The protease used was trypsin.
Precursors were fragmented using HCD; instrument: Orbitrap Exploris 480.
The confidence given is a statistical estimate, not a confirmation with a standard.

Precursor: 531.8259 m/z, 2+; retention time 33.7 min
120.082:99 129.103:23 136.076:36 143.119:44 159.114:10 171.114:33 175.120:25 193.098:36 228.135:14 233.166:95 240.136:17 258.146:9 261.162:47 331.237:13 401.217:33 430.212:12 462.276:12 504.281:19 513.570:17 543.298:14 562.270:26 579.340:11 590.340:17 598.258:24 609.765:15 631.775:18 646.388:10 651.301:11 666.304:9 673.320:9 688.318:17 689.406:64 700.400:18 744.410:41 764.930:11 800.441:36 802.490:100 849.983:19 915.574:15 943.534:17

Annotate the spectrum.
mz,ion
802.490,y7
120.082,F immonium
233.166,a2
689.406,y6
261.162,b2
129.103,y1-H2O
590.340,y5
915.574,y8
228.135,int. VQ
331.237,y3
462.276,y4
430.212,int. VQMA

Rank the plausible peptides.
FLIVQMAIK
Match probability: 99%
Not ruled out: n/a